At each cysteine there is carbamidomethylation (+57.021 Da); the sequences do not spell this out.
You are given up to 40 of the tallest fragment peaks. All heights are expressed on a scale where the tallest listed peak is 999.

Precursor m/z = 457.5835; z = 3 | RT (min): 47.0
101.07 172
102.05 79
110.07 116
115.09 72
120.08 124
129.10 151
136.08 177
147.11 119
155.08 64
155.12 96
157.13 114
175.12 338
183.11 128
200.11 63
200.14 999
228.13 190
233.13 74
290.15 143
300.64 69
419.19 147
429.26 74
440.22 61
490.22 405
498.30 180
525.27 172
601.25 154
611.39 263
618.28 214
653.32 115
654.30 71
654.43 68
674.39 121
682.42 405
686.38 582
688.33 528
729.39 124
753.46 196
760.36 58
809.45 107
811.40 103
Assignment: VREILAAQAEDR (firm)
Mass error: -2.0 ppm
Cleavages seen: 8 of 11
Order taken from the database: V1-I4
Peak assignments:
immonium Q 101.07
immonium E 102.05
b2-17^2+ 120.08
y1 175.12
y2 290.15
y5-18^2+ 300.64
y3 419.19
y4 490.22
b4 498.30
y5-17 601.25
b5 611.39
y5 618.28
a6 654.43
b6 682.42
b7 753.46
y7 760.36

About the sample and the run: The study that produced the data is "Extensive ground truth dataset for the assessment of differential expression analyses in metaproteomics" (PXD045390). Cleavage enzyme: trypsin. Tandem mass spectra were obtained on Orbitrap Exploris 480 by means of HCD fragmentation.